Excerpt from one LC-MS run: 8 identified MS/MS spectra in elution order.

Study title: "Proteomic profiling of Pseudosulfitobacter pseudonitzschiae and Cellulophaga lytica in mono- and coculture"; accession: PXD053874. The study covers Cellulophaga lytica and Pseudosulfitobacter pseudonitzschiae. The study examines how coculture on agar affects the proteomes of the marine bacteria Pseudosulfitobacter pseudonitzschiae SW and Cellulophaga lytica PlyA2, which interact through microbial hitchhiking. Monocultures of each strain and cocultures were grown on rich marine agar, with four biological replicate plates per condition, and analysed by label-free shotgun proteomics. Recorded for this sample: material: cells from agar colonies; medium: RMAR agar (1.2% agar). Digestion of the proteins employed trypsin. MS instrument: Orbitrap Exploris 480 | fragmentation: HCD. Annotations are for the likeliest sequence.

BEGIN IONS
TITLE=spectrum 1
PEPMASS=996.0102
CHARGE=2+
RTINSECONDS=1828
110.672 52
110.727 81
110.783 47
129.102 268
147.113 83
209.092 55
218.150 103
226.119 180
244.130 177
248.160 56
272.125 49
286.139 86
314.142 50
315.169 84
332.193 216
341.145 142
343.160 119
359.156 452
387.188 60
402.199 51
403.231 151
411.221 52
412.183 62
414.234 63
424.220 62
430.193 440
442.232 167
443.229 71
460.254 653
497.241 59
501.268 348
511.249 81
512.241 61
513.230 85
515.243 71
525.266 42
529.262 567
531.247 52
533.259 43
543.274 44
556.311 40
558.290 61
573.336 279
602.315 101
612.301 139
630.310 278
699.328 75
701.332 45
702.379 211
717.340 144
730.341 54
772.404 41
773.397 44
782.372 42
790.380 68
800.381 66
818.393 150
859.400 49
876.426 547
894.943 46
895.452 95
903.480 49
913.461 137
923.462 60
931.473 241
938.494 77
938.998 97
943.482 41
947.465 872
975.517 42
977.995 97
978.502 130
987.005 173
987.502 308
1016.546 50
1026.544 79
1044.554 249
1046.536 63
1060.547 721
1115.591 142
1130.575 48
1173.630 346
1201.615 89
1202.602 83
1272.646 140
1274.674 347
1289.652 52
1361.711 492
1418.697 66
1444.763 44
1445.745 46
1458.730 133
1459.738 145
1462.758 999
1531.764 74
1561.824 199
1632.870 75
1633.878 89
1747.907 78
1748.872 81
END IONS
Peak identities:
147.113 → y1
218.150 → y2
332.193 → y3
403.231 → y4
460.254 → y5
573.336 → y6
702.379 → y7
876.426 → y8
947.465 → y9
1060.547 → y10
1173.630 → y11
1274.674 → y12
1361.711 → y13
1462.758 → y14
1561.824 → y15
1632.870 → y16
1747.907 → y17
938.494 → y18++
244.130 → b2
359.156 → b3
430.193 → b4
529.262 → b5
630.310 → b6
717.340 → b7
818.393 → b8
931.473 → b9
1044.554 → b10
1115.591 → b11
1289.652 → b12
1418.697 → b13
1531.764 → b14
129.102 → y1-H2O
315.169 → y3-NH3
443.229 → y5-NH3
556.311 → y6-NH3
859.400 → y8-NH3
1445.745 → y14-NH3
772.404 → y15-H2O++
226.119 → b2-H2O
341.145 → b3-H2O
412.183 → b4-H2O
511.249 → b5-H2O
612.301 → b6-H2O
699.328 → b7-H2O
800.381 → b8-H2O
913.461 → b9-H2O
1026.544 → b10-H2O
701.332 → b13-NH3++
402.199 → a4
501.268 → a5
602.315 → a6
903.480 → a9
987.005 → p-H2O++
987.502 → p-NH3++
286.139 → int(DAV)
387.188 → int(DAVT)
414.234 → int(KDAV)
938.998 → y18++ M+1
1633.878 → y16 M+1
Potential peptides:
1. DKDAVTSTLLAC[+71.0371]EIGANAK - 0.90
From protein: Phosphoglucomutase/phosphomannomutase alpha/beta/alpha domain I (Celly_2561, F0RIN4)

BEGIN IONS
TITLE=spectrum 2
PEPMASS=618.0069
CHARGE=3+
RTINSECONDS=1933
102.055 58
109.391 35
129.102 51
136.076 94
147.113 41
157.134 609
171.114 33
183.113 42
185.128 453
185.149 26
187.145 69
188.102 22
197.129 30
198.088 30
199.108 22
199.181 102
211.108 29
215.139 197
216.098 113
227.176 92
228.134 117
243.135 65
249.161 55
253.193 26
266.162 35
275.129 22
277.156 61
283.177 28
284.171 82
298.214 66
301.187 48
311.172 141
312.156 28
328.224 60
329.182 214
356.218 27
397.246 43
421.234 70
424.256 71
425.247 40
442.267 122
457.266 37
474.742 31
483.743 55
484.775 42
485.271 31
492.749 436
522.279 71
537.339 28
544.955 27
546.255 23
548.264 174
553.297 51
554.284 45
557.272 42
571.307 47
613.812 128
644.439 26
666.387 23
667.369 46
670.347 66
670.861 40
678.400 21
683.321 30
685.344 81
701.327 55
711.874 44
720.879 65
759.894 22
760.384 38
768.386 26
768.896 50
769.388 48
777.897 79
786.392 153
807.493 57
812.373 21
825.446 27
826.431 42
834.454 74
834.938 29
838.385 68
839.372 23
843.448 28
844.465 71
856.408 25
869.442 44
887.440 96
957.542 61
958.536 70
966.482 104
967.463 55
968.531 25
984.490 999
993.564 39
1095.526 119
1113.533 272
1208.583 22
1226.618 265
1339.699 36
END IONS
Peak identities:
147.113 → y1
284.171 → y2
421.234 → y3
522.279 → y4
685.344 → y5
786.392 → y6
887.440 → y7
984.490 → y8
492.749 → y8++
1113.533 → y9
557.272 → y9++
1226.618 → y10
613.812 → y10++
1339.699 → y11
670.347 → y11++
720.879 → y12++
777.897 → y13++
185.128 → b2
298.214 → b3
129.102 → y1-H2O
266.162 → y2-H2O
768.386 → y6-H2O
966.482 → y8-H2O
967.463 → y8-NH3
483.743 → y8-H2O++
1095.526 → y9-H2O
548.264 → y9-H2O++
711.874 → y12-H2O++
768.896 → y13-H2O++
769.388 → y13-NH3++
825.446 → y14-H2O++
157.134 → a2
171.114 → int(PT-CO)
187.145 → int(TL-CO)
188.102 → int(NT-CO)
197.129 → int(TL-H2O)
198.088 → int(NT-H2O)
199.108 → int(PT)
199.181 → int(LL-CO)
215.139 → int(TL)
216.098 → int(NT)
227.176 → int(LL)
228.134 → int(LN)
243.135 → int(LE)
311.172 → int(LNT-H2O)
328.224 → int(TLL)
329.182 → int(LNT)
356.218 → int(LLE)
442.267 → int(LLNT)
457.266 → int(TLLE)
701.327 → int(PTTYTH)
102.055 → immonium E
136.076 → immonium Y
Potential peptides:
1. ALLNTLLEPTTYTHHK - 0.99
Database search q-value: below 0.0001; From protein: UspA domain-containing protein (Celly_3057, F0RDD2)

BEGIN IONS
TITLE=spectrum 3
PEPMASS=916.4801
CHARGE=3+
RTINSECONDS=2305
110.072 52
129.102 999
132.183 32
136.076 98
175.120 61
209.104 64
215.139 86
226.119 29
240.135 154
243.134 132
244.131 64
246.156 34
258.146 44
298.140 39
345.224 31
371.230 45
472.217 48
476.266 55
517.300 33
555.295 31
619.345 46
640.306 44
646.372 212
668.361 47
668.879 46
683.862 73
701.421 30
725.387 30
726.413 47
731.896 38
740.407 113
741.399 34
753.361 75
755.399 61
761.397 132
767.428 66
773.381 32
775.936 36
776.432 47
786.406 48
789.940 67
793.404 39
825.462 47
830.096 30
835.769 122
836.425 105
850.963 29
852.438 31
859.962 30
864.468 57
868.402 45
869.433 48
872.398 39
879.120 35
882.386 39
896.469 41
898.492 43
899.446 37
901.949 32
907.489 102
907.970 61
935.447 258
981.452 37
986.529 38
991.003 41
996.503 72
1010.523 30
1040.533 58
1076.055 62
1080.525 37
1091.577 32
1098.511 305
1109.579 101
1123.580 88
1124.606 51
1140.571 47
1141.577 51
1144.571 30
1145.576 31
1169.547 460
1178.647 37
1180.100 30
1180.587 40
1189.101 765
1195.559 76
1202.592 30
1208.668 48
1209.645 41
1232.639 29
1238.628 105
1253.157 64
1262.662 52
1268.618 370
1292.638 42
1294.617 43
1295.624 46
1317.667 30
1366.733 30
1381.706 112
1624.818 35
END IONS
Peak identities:
175.120 → y1
246.156 → y2
345.224 → y3
476.266 → y4
646.372 → y6
761.397 → y7
935.447 → y8
1098.511 → y9
1169.547 → y10
1268.618 → y11
1381.706 → y12
755.399 → y13++
1624.818 → y14
991.003 → y17++
1040.533 → y18++
1076.055 → y19++
1140.571 → y20++
1189.101 → y21++
1253.157 → y22++
835.769 → y22+++
1317.667 → y23++
243.134 → b2
371.230 → b3
668.361 → b6
767.428 → b7
896.469 → b8
1010.523 → b9
1238.628 → b11
1366.733 → b12
683.862 → b12++
740.407 → b13++
789.940 → b14++
825.462 → b15++
1180.100 → y21-H2O++
1180.587 → y21-NH3++
731.896 → b13-NH3++
898.492 → b16-NH3++
215.139 → a2
240.135 → int(EK-H2O)
244.131 → int(DK)
258.146 → int(EK)
298.140 → int(PEA)
136.076 → immonium Y
Potential peptides:
1. IEKPEAVENIDKIVAYC[+71.0371]DGLMVAR - 0.90
From protein: Pyruvate kinase (Celly_1256, F0RGQ5)

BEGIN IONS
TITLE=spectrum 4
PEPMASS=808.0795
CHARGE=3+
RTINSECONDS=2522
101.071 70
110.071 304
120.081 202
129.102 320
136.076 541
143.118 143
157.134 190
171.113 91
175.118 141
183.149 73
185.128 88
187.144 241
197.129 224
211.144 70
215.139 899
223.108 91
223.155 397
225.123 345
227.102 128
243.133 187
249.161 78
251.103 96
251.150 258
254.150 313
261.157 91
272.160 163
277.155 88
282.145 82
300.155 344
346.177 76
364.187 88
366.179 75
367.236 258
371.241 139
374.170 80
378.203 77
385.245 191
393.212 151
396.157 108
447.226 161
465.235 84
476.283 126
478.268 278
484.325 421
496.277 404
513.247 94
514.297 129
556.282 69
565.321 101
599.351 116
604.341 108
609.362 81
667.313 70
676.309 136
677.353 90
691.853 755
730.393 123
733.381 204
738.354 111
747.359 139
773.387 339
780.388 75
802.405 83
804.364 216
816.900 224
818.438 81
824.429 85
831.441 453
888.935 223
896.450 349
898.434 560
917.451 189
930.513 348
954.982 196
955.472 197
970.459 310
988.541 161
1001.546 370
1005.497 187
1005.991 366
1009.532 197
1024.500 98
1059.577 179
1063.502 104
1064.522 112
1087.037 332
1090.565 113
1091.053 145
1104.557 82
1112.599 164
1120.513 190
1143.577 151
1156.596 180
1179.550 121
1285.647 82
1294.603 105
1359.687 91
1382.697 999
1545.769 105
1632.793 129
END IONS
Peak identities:
261.157 → y2
476.283 → y4
604.341 → y5
733.381 → y6
896.450 → y7
1009.532 → y8
1156.596 → y9
1285.647 → y10
1382.697 → y11
691.853 → y11++
1545.769 → y12
773.387 → y12++
1632.793 → y13
816.900 → y13++
898.434 → y14++
954.982 → y15++
1005.497 → y16++
1090.565 → y18++
243.133 → b2
300.155 → b3
129.102 → y1-H2O
371.241 → y3-H2O
225.123 → b2-H2O
282.145 → b3-H2O
496.277 → b5-H2O
609.362 → b6-H2O
215.139 → a2
272.160 → a3
802.405 → p-NH3+++
143.118 → int(LG-CO)
171.113 → int(LG)
223.108 → int(YS-CO)
227.102 → int(PE)
249.161 → int(IY-CO)
251.103 → int(YS)
277.155 → int(IY)
346.177 → int(IYS-H2O)
364.187 → int(IYS)
374.170 → int(PEF)
378.203 → int(TIY)
385.245 → int(LGLT)
465.235 → int(TIYS)
101.071 → immonium Q
120.081 → immonium F
136.076 → immonium Y
1005.991 → y16++ M+1
Potential peptides:
1. ELGLTIYSYPEFLYEQSKNK - 0.99
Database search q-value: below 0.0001; From protein: UDP-N-acetylmuramate--L-alanine ligase (Celly_2122, F0REG8)

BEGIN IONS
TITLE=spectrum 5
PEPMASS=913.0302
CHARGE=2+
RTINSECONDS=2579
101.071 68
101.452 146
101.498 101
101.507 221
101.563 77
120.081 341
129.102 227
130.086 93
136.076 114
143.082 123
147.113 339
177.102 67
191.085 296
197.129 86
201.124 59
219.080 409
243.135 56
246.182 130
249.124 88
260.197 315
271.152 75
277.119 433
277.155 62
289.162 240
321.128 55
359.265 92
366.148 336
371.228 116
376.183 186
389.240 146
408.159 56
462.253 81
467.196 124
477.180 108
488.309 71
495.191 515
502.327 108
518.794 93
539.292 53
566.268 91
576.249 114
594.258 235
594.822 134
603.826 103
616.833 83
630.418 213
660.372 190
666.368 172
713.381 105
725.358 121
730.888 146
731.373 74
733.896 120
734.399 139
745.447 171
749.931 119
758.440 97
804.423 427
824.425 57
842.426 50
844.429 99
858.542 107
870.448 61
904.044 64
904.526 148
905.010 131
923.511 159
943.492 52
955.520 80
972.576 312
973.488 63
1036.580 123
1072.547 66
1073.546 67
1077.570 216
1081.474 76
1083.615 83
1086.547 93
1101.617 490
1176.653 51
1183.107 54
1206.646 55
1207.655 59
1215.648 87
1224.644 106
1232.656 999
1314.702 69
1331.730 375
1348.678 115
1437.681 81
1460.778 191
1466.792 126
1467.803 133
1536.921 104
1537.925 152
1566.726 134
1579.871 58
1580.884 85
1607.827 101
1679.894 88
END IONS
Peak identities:
147.113 → y1
246.182 → y2
359.265 → y3
488.309 → y4
271.152 → b2
725.358 → b6
824.425 → b7
462.253 → b8++
1036.580 → b9
518.794 → b9++
1466.792 → b13
733.896 → b13++
1579.871 → b14
129.102 → y1-H2O
130.086 → y1-NH3
1206.646 → b11-H2O
603.826 → b11-H2O++
660.372 → b12-H2O++
734.399 → b13++ M+1
1207.655 → b11-H2O M+1
1467.803 → b13 M+1
1580.884 → b14 M+1
Potential peptides:
1. NRPIEDVVISTIEIVK - 0.99
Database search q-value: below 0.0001; From protein: peptidylprolyl isomerase (Celly_0268, F0RH65)
Likely interfering peptide: SMFEVMENIDKIELK/2 at m/z 913.46, with b2 219.080, y2 260.197, b3 366.148, y3 389.240, b4 495.191, y4 502.327, b5 594.258, y5 630.418, y6 745.447, y8 972.576, b9 1081.474, y9 1101.617, y10 1232.656, y11 1331.730, b12 1437.681, y12 1460.778, b13 1566.726, y13 1607.827

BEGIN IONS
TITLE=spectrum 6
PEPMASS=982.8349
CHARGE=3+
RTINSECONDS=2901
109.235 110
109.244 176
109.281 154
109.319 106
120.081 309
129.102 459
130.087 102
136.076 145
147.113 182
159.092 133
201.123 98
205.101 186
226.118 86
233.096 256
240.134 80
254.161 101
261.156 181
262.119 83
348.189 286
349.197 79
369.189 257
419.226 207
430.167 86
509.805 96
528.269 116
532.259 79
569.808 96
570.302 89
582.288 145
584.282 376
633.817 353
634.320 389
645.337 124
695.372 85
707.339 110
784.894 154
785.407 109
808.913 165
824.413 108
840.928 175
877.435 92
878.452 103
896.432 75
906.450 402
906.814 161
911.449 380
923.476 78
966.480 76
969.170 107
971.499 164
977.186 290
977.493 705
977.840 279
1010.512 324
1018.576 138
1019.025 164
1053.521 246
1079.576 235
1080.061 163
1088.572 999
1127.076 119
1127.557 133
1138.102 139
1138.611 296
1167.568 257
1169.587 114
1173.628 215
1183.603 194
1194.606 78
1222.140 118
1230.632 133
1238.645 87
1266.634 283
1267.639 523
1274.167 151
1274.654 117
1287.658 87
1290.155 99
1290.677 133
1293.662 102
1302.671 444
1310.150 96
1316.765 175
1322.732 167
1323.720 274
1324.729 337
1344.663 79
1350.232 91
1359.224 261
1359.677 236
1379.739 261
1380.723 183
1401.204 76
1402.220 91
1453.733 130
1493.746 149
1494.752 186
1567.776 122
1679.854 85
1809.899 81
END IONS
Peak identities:
147.113 → y1
261.156 → y2
348.189 → y3
419.226 → y4
582.288 → y5
695.372 → y6
824.413 → y7
911.449 → y8
1010.512 → y9
1138.611 → y10
569.808 → y10++
1267.639 → y11
1453.733 → y12
1567.776 → y13
840.928 → y14++
254.161 → b2
369.189 → b3
532.259 → b4
645.337 → b5
906.450 → b8
1053.521 → b9
1167.568 → b10
584.282 → b10++
1266.634 → b11
633.817 → b11++
1493.746 → b13
1679.854 → b14
129.102 → y1-H2O
130.087 → y1-NH3
896.432 → b15-NH3++
878.452 → a8
262.119 → int(GGF)
120.081 → immonium F
136.076 → immonium Y
159.092 → immonium W
634.320 → b11++ M+1
1494.752 → b13 M+1
Potential peptides:
1. RPDYIGGFFNVINWEKVSELYASNK - 0.99
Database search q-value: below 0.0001; From protein: Superoxide dismutase (Celly_1246, F0RGP5)

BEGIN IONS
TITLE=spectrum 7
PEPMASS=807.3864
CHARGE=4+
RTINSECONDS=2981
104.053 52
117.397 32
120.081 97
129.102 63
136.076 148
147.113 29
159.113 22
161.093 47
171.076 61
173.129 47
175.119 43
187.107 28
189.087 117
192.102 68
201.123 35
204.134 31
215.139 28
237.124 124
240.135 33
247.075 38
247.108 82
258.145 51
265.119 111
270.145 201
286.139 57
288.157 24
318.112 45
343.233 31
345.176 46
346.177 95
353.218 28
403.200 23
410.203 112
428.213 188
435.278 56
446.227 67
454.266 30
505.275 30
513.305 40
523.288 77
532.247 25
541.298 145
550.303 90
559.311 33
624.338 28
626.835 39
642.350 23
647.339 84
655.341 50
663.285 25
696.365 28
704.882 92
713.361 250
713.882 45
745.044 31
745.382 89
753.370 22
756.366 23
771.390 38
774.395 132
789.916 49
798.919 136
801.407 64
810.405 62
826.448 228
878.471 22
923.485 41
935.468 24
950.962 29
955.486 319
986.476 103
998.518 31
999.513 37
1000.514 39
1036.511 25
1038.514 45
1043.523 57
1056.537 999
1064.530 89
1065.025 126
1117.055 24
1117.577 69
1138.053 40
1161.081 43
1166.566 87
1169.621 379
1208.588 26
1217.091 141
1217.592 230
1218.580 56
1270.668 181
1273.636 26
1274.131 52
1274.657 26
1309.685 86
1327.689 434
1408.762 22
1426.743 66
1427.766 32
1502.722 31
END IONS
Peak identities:
147.113 → y1
204.134 → y2
647.339 → y7
810.405 → y8
923.485 → y9
1038.514 → y10
950.962 → y17++
986.476 → y18++
1064.530 → y20++
1138.053 → y21++
1166.566 → y22++
1217.091 → y23++
1273.636 → y24++
265.119 → b2
129.102 → y1-H2O
187.107 → y2-NH3
258.145 → y5-H2O++
1208.588 → y23-NH3++
247.108 → b2-H2O
346.177 → b3-H2O
532.247 → b5-H2O
663.285 → b6-H2O
237.124 → a2
104.053 → immonium M
120.081 → immonium F
136.076 → immonium Y
1065.025 → y20++ M+1
1217.592 → y23++ M+1
1274.131 → y24++ M+1
Potential peptides:
1. YTVADMITGFGVAEAAKHYYDIYGGTVEGK - 0.90
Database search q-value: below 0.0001; From protein: Glu/Leu/Phe/Val dehydrogenase (Celly_2037, F0RDU8)
Likely interfering peptide: STVGTITEIYDFLR/2 at m/z 807.93, with y1 175.119, b2 189.087, b3 288.157, b4 345.176, b5 446.227, y4 550.303, b6 559.311, y5 713.361, y6 826.448, y7 955.486, y8 1056.537, y9 1169.621, y10 1270.668, y11 1327.689

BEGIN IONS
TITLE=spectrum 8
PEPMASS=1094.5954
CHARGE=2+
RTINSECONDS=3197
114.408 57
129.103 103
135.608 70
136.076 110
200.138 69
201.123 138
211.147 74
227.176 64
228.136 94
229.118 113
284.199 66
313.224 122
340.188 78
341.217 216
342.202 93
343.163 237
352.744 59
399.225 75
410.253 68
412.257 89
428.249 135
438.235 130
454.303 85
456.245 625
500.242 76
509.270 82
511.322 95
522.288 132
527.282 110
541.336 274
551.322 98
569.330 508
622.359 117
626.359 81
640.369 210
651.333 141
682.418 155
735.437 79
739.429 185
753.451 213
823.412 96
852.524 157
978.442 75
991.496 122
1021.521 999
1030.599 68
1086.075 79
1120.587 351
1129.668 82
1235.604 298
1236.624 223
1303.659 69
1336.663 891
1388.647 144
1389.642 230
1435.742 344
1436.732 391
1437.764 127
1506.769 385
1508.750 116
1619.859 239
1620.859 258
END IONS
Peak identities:
522.288 → y4
651.333 → y5
823.412 → y7
1021.521 → y9
1120.587 → y10
1235.604 → y11
1336.663 → y12
1435.742 → y13
1506.769 → y14
1619.859 → y15
229.118 → b2
342.202 → b3
399.225 → b4
456.245 → b5
569.330 → b6
682.418 → b7
753.451 → b8
852.524 → b9
129.103 → y1-H2O
438.235 → b5-H2O
551.322 → b6-H2O
735.437 → b8-H2O
201.123 → a2
428.249 → a5
541.336 → a6
1086.075 → p-NH3++
227.176 → int(II)
228.136 → int(IGG)
284.199 → int(IIG)
341.217 → int(IIGG)
1620.859 → y15 M+1
Potential peptides:
1. DIIGGILAVTDVPTTAEFLDK - 0.99
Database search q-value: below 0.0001; From protein: DNA-directed RNA polymerase subunit beta' (rpoC, F0RA29)